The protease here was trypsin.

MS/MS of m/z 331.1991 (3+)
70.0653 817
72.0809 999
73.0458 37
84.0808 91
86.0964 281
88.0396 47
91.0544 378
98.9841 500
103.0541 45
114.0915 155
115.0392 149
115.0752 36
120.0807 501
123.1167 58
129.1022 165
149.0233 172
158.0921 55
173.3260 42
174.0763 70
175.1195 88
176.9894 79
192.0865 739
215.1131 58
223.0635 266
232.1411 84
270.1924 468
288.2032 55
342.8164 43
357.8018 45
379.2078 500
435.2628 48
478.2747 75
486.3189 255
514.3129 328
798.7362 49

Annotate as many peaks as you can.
{"y1": 175.12, "y2": 232.14, "y3": 379.21, "y4": 478.27, "b2": 270.19, "b4": 514.31, "y1-NH3": 158.09, "y2-NH3": 215.11, "a4": 486.32, "imm(P)": 70.07, "imm(V)": 72.08, "imm(L/I)": 86.10, "imm(F)": 120.08}

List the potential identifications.
RLPFVFGR
Estimated confidence: confident, 99%

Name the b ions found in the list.
b2 and b4.

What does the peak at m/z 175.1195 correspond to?
The ion y1 accounts for m/z 175.1195: the last residue (R), charge 1+.